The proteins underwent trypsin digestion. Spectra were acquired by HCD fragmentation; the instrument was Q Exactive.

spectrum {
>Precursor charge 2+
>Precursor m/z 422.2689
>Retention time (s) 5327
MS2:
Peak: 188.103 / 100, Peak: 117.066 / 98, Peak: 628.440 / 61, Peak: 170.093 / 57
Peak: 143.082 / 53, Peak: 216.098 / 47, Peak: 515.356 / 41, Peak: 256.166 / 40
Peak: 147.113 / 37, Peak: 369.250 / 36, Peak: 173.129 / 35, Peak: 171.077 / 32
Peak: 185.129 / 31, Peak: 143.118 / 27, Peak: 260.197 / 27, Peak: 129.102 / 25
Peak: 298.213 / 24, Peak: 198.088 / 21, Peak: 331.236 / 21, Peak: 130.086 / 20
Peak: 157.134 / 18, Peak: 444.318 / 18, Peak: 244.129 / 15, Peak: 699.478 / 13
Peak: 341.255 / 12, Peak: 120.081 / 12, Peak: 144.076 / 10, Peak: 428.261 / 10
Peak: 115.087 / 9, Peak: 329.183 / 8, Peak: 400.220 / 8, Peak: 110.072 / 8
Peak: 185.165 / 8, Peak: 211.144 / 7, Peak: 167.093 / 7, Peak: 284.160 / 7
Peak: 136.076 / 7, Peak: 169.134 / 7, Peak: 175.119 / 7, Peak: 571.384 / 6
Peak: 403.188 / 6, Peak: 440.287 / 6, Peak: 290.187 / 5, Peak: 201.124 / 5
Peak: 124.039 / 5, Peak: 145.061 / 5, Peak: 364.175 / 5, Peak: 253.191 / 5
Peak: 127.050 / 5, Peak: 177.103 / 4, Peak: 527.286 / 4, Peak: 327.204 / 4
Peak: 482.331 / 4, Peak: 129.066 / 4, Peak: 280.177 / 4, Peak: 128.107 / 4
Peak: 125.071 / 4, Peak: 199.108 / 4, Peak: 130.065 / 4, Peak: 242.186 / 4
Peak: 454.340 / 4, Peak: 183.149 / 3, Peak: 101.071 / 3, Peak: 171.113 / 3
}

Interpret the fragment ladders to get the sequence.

Since the precursor at m/z 422.2689 has charge 2+, its neutral mass is 842.523 Da.

From the C-terminus, the y series, with water plus one proton (19.018) as its origin:
y1 147.113: +128.095 = K
y2 260.197: +113.084 = L/I
y3 331.236: +71.039 = A
y4 444.318: +113.082 = L/I
y5 515.356: +71.038 = A
y6 628.440: +113.084 = L/I
y7 699.478: +71.038 = A
MH+ minus the last y ion: 144.05 = S with the terminal +57.02

b series, N-terminal end first, starting from the mass of a proton (1.007):
b1 145.061: +144.054 = S with the terminal +57.02
b2 216.098: +71.037 = A
b3 329.183: +113.085 = L/I
b4 400.220: +71.037 = A

Calculated mass 842.523 Da; matched peptide (+57.02)-SALALAIK. Note that the steps do not separate L from I.

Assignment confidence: 0.85
Fragment assignments: 188.103 a2, 117.066 a1, 628.440 y6, 216.098 b2, 515.356 y5, 256.166 internal ALA, 147.113 y1, 369.250 internal ALAL, 185.129 internal AL, 260.197 y2, 129.102 y1-H2O, 298.213 internal LAL, 198.088 b2-H2O, 331.236 y3, 130.086 y1-NH3, 157.134 internal AL-CO, 444.318 y4, 699.478 y7, 329.183 b3, 400.220 b4, 145.061 b1, 242.186 y2-H2O